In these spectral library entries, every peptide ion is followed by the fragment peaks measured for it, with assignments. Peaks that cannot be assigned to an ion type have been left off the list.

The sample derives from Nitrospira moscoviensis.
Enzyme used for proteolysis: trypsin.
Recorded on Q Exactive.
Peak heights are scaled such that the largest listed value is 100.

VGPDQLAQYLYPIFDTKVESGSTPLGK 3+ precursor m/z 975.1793
204.13 52 "y2+"
211.14 31 "internal PI"
213.09 37 "internal PD"
249.16 17 "y5-H2O++"
270.11 51 "internal GPD"
277.16 23 "internal YL"
292.13 17 "internal QY"
313.19 16 "internal QLA"
341.15 56 "internal PDQ"
363.17 42 "internal AQY"
398.17 26 "internal GPDQ"
405.21 24 "internal QYL"
414.27 100 "y4+"
454.23 16 "internal PDQL"
473.24 27 "internal PIFD"
480.21 18 "b5-NH3+"
593.30 15 "b6-NH3+"
659.38 15 "y7+"
733.38 14 "y14++"
746.41 30 "y8+"
809.41 17 "b8+"
838.45 58 "y16++"
875.45 42 "y9+"
919.98 24 "y17++"
972.48 16 "b9+"
1085.57 14 "b10+"
1102.61 17 "y11+"
1203.67 25 "y12+"
1318.69 16 "y13+"
1465.76 27 "y14+"
1675.89 74 "y16+"
Confidence: 99%

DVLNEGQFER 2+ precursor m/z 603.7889
86.10 59 "Imm-L/I"
88.04 7 "a1+"
175.12 20 "y1+"
187.11 100 "a2+"
200.14 2 "internal LN-CO"
215.10 53 "b2+"
228.13 11 "internal LN"
244.09 6 "internal NE"
277.12 3 "internal FE"
304.16 6 "y2+"
328.19 4 "b3+"
357.18 3 "internal LNE"
434.20 3 "y3-NH3+"
451.23 9 "y3+"
579.28 4 "y4+"
619.28 3 "y5-NH3+"
636.31 33 "y5+"
747.34 4 "y6-H2O+"
765.35 20 "y6+"
862.37 8 "y7-NH3+"
879.39 40 "y7+"
975.45 6 "y8-NH3+"
992.47 20 "y8+"
Confidence: 99%

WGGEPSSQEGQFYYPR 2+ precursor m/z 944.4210
136.08 16 "Imm-Y"
157.10 11 "internal PS-CO"
159.09 61 "Imm-W"
175.12 22 "y1+"
185.09 15 "internal PS"
244.11 21 "b2+"
255.15 14 "y2-NH3+"
272.17 63 "y2+"
301.13 37 "b3+"
400.18 8 "internal PSSQ"
402.18 17 "a4+"
430.17 16 "b4+"
435.24 35 "y3+"
529.23 7 "internal PSSQE"
598.30 18 "y4+"
729.84 11 "y12++"
745.37 24 "y5+"
873.42 7 "y6+"
930.45 42 "y7+"
1059.49 34 "y8+"
1170.52 7 "y9-NH3+"
1187.55 17 "y9+"
1274.59 26 "y10+"
1361.62 20 "y11+"
1441.65 7 "y12-NH3+"
1458.67 100 "y12+"
1701.75 9 "y15+"
Confidence: 99%